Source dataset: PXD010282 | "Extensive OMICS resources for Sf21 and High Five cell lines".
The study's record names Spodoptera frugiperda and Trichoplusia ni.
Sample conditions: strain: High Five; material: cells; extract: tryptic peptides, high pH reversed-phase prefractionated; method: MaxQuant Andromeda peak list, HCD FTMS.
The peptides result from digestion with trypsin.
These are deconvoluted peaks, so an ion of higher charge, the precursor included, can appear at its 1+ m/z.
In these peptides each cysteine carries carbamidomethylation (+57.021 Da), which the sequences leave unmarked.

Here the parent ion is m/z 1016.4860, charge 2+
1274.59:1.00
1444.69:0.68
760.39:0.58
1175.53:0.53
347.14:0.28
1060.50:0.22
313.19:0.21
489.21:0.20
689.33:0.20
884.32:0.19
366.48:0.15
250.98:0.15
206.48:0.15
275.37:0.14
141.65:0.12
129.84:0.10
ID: SMQAAVAVVDANDAGGDEALK (90%)
Modifications: none | Formula: C83H138N24O33S | Calculated mass: 2030.9579 Da | Precursor error: -0.2 ppm | Explained intensity: 75% | Bond coverage: 7 of 20 | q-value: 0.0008 | Source protein: UDP-glucose:glycoprotein glucosyltransferase (LOC113492729, A0A7E5VCZ8) | Observed mass: 2030.957 Da
Fragment annotation: 1274.59 y13, 1444.69 y15, 760.39 y8, 1175.53 y12, 347.14 b3, 1060.50 y11, 313.19 int(AAVA), 489.21 b5